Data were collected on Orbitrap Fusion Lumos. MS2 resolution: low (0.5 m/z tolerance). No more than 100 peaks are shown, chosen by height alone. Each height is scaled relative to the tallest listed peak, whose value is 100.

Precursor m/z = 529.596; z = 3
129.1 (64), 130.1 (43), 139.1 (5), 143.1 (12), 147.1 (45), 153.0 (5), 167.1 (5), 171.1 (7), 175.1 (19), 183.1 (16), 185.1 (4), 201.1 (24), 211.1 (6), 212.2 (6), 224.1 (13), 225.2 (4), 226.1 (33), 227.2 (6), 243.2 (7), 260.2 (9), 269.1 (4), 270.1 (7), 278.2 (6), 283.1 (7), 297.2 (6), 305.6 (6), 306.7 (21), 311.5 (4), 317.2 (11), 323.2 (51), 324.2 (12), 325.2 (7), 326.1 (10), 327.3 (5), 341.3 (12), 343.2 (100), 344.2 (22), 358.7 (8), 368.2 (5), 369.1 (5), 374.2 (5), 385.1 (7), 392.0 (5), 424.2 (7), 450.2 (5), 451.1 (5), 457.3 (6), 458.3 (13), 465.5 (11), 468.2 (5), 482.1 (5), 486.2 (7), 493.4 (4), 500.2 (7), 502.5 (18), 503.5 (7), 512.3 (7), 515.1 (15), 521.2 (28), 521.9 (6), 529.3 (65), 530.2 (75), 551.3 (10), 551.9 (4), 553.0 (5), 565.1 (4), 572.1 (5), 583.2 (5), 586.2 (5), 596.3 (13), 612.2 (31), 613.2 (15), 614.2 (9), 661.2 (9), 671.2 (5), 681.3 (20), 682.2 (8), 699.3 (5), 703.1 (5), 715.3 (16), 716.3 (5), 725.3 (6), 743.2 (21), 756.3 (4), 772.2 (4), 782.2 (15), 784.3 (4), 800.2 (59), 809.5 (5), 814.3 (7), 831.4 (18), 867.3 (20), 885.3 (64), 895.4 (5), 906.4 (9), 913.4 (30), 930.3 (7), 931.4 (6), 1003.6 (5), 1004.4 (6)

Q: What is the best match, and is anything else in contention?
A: {"AANKTPPKS(ph)PGDPAR": 0.99}

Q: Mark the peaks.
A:
  129.1 b3++
  143.1 b2
  175.1 y1
  306.7 y6++
  326.1 y3-NH3 or b9+++
  343.2 y3
  385.1 b4
  458.3 y4
  468.2 b5-H2O
  486.2 b5
  502.5 y10-H3PO4++ or y9++
  515.1 y5
  551.3 y10++
  583.2 b6
  612.2 y6
  613.2 y6 iso1
  681.3 y7-H3PO4
  682.2 y7-H3PO4 iso1
  906.4 y9-H3PO4
  1003.6 y10-H3PO4
  1004.4 y9

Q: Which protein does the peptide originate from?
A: Tubulin polymerization-promoting protein (Tppp, Q7TQD2), residues 11 to 25.

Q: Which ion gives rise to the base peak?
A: That's y3 at m/z 343.2, in other words the last 3 residues (PAR), charge 1+.

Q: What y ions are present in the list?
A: y1, y3, y4, y5, y6, y9 and y10.

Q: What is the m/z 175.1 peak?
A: mz=175.1; ion=y1; description=the last residue (R), charge 1+